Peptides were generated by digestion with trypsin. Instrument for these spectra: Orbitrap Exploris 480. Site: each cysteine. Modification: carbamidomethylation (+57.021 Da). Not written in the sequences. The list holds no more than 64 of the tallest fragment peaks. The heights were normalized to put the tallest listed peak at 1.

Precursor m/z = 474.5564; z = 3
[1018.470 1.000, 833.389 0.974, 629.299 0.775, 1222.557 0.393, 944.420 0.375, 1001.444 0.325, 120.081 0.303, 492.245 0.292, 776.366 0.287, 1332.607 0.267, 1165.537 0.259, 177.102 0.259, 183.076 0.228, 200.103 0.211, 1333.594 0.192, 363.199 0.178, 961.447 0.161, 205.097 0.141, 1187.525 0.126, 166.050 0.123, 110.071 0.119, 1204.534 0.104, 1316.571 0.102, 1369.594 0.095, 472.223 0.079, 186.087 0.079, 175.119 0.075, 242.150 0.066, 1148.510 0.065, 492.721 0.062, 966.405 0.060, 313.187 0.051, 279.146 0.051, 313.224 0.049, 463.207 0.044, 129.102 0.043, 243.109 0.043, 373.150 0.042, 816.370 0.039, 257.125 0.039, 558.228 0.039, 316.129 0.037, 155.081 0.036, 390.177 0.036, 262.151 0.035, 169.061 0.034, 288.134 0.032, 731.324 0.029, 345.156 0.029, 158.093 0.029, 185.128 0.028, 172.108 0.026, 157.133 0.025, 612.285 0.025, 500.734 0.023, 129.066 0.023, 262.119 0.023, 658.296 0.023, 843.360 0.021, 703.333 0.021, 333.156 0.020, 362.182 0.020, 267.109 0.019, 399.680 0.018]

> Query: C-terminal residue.
Arginine, i.e. R.

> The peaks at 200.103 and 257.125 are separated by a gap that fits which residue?
They sit 57.022 apart, and that matches glycine (G) (residue mass 57.021).

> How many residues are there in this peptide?
13 residues in total.

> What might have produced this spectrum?
AQGFGQGFHETSR, secure

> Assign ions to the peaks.
H immonium 110.071
F immonium 120.081
y1-NH3 158.093
a2 172.108
y1 175.119
internal GF-CO 177.102
b2-NH3 183.076
internal QG 186.087
b2 200.103
internal GF 205.097
internal GQG 243.109
b3 257.125
internal GFG 262.119
y2 262.151
internal HE 267.109
internal QGF 333.156
y3 363.199
internal QGFG 390.177
y8-H2O²⁺ 472.223
y4 492.245
y9-H2O²⁺ 500.734
y5 629.299
y6 776.366
y7-NH3 816.370
y7 833.389
y8-NH3 944.420
y8 961.447
y9-NH3 1001.444
y9 1018.470
y10-NH3 1148.510
y10 1165.537
y11 1222.557
y12-H2O 1332.607
y12-NH3 1333.594

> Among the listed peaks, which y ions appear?
y1, y2, y3, y4, y5, y6, y7, y8, y9, y10 and y11.